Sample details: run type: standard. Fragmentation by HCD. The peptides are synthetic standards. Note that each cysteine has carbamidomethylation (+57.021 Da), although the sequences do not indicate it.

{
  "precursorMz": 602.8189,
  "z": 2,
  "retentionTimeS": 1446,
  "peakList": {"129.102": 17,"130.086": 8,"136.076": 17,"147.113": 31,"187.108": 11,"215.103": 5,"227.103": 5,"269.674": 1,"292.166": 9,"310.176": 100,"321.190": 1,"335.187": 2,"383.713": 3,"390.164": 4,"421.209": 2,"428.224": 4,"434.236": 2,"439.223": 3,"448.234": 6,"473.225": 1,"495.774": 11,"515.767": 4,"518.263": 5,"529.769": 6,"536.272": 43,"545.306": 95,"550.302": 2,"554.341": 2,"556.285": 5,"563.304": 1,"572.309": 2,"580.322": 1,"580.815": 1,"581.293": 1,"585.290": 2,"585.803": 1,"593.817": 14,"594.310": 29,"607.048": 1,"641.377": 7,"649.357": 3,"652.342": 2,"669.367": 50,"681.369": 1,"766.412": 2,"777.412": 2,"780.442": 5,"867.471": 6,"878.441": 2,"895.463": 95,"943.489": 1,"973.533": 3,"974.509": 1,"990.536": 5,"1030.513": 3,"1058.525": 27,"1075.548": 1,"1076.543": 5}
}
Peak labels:
ion	m/z
y1-H2O	129.102
y1-NH3	130.086
Imm-Y	136.076
y1	147.113
a2	187.108
b2	215.103
int. PE	227.103
y2-H2O	292.166
y2	310.176
b6^2	335.187
b7^2	383.713
int. PEY	390.164
y3-H2O	421.209
b4	428.224
y3	439.223
b8^2	448.234
y8^2	495.774
y4-H2O	518.263
b9^2	529.769
y4	536.272
y9^2	545.306
b5	556.285
precursor-H2O^2	593.817
precursor-NH3^2	594.310
a6	641.377
y5	649.357
b6-NH3	652.342
b6	669.367
y6	777.412
a8	867.471
b8-NH3	878.441
b8	895.463
y8	990.536
b9	1058.525
Best match: DVGRQLPEYK (prob. 99%)
Molecular formula: C53H85N15O17 | Precursor mass error: -1.3 ppm | Backbone bonds with an ion: 8 of 9 | Measured neutral mass: 1203.623 Da